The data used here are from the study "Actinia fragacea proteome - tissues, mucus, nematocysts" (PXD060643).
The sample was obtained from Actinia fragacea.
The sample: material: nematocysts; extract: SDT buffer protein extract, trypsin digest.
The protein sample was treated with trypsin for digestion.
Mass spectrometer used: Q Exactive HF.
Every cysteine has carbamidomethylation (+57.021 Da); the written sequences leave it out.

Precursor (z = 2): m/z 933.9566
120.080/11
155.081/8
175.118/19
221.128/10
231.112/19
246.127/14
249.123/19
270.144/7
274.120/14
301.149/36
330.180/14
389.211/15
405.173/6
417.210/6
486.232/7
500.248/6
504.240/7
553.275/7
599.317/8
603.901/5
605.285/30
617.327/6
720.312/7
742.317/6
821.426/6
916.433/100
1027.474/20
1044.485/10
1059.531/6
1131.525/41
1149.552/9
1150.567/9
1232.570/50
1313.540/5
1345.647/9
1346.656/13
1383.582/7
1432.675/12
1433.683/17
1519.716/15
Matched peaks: {"916.433": "y8", "1232.570": "y11", "1131.525": "y10", "605.285": "y5", "1027.474": "y9-NH3", "249.123": "b2", "175.118": "y1", "231.112": "b2-H2O", "1433.683": "y13 iso1", "389.211": "y3", "1519.716": "y14", "330.180": "b3-H2O", "1346.656": "b13-NH3", "1432.675": "y13", "120.080": "F immonium", "221.128": "a2", "1044.485": "y9", "1345.647": "y12", "720.312": "y6", "504.240": "y4", "486.232": "y4-H2O", "417.210": "b4-H2O", "617.327": "b6-H2O"}
Proposed peptide: FTVSSLTSQPVDTDVDR (99%)
Modifications: none
Chemical formula: C79H127N21O31
Error: -1.1 ppm
Backbone bonds with an ion: 13 of 16
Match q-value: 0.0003
Protein: Phosphofurin acidic cluster sorting protein 2-like (LOC116294415, A0A6P8HYY0)
Residues: 169-185
Precursor neutral mass: 1865.899 Da